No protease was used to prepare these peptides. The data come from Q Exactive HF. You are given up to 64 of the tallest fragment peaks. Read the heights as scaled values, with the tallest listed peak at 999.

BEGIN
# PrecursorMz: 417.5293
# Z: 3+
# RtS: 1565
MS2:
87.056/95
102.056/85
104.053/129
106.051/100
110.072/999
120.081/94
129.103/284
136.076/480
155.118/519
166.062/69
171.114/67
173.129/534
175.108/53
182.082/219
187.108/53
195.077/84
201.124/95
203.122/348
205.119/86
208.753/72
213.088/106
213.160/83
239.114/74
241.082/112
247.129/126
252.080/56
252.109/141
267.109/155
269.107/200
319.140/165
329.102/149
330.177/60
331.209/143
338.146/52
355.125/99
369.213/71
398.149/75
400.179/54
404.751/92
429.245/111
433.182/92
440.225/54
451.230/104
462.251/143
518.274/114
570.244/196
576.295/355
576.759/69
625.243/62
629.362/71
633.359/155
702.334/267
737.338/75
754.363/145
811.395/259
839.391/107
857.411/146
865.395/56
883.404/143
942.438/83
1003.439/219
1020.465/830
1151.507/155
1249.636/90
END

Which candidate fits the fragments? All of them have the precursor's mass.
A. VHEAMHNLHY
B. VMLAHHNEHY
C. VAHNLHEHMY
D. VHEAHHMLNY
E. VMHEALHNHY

Answer: E
Ion types: b and y; matched: 3 for A, 4 for B, 3 for C, 2 for D and 8 for E.

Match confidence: 99%
Interpreted peaks:
ion	m/z
immonium N	87.056
immonium E	102.056
immonium M	104.053
immonium H	110.072
immonium Y	136.076
y1	182.082
a2	203.122
HE-CO internal	239.114
HN internal	252.109
HE internal	267.109
MH internal	269.107
y2	319.140
HEA internal	338.146
MHE internal	398.149
y3	433.182
HEAL internal	451.230
y4	570.244
y6-NH3	737.338
y6	754.363
y7-H2O	865.395
y7	883.404
y8-NH3	1003.439
y8	1020.465
y9	1151.507